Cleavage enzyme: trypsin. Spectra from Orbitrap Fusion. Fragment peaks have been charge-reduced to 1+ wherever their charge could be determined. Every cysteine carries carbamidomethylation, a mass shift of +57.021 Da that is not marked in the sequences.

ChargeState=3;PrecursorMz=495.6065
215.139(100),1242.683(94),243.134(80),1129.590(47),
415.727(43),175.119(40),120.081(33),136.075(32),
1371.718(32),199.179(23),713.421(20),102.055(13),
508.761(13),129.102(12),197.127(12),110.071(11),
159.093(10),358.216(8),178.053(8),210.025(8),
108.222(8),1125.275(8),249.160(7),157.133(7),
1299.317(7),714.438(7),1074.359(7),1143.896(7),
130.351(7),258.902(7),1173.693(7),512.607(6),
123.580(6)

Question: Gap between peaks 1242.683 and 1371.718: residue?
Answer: That is a gap of 129.035, so it matches glutamate (E) (residue mass 129.043).

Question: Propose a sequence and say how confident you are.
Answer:
1. LELLADDRELAAR 99%

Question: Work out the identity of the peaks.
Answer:
175.119,y1
123.580,y2^2
358.216,y6^2
415.727,y7^2
508.761,y9^2
1129.590,y10
1242.683,y11
1371.718,y12
243.134,b2
215.139,a2
102.055,immonium E

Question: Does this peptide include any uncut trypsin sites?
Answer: Missed cleavage count: 1; located after R8.

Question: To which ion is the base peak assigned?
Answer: m/z 215.139 corresponds to a2, i.e. the first 2 residues (LE), charge 1+, minus CO.